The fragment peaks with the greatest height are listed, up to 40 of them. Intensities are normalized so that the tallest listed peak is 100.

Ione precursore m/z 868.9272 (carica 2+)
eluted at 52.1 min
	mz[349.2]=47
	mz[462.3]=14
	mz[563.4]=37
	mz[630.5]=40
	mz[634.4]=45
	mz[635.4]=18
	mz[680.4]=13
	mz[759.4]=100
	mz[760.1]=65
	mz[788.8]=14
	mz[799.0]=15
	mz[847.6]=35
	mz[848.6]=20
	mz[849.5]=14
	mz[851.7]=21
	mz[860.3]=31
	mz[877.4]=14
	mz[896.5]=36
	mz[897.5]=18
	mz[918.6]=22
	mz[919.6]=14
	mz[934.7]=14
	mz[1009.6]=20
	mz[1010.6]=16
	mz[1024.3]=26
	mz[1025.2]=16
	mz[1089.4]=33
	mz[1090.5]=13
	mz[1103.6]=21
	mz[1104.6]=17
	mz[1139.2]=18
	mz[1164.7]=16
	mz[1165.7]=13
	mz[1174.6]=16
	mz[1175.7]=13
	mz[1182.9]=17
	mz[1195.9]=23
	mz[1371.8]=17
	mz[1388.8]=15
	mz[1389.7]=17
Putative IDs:
1) AVETTADMANVATISSR	90%
Chemical formula: C70H121N21O28S
Mass error: -0.7 ppm
Intensity explained: 42%
Bonds covered: 7 of 16
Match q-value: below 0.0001
Assigned peaks: 349.2 = y3+; 462.3 = y4+; 563.4 = y5+; 634.4 = y6+; 847.6 = y8+; 918.6 = y9+; 1164.7 = y11+; 1103.6 = b11+; 1174.6 = b12+; 1388.8 = b14+; 1371.8 = b14-NH3+; 860.3 = precursor-H2O++; 635.4 = y6+ isotope; 848.6 = y8+ isotope; 919.6 = y9+ isotope; 1104.6 = b11+ isotope; 1165.7 = y11+ isotope; 1175.7 = b12+ isotope

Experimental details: Derived from Cutibacterium granulosum DSM 20700. The peptides come from proteins digested with trypsin. The measurements used Orbitrap Fusion Lumos as the mass spectrometer and CID for fragmentation. Expect fragment mass errors of up to 0.5 m/z.